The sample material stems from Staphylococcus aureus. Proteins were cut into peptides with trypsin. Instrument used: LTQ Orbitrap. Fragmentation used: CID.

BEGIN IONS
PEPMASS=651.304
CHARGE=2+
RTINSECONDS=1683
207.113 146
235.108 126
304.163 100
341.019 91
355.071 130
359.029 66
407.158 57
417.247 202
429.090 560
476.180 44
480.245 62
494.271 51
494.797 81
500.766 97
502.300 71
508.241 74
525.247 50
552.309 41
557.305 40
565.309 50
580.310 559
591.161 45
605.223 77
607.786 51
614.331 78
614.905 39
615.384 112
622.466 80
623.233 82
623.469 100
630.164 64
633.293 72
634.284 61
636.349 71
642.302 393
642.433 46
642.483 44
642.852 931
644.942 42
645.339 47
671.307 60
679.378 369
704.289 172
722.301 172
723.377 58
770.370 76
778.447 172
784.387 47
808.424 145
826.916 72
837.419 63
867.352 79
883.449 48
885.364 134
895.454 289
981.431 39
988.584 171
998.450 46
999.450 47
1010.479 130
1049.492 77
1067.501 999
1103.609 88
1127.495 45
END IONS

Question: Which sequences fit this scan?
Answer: SFGN(deam)SEVYIER
Confidence: 0.99

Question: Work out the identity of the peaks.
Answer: y2 = 304.16; y3 = 417.25; y4 = 580.31; y5 = 679.38; y6 = 808.42; y7 = 895.45; y8 = 1010.48; y9 = 1067.50; y10++ = 607.79; b2 = 235.11; b4 = 407.16; b6 = 623.23; b7 = 722.30; b8 = 885.36; b9 = 998.45; b10 = 1127.50; y9-H2O = 1049.49; y9-H2O++ = 525.25; b5-H2O = 476.18; b6-H2O = 605.22; b7-H2O = 704.29; b8-H2O = 867.35; b9-NH3 = 981.43; a2 = 207.11; parent-H2O++ = 642.30; b9 isotope = 999.45

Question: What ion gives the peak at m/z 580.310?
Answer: Ion y4 is the peak at m/z 580.310: the last 4 residues (YIER), charge 1+.

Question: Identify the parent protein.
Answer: Pyruvate carboxylase (pycA, A0A0H3JRU9), residues 194 to 204.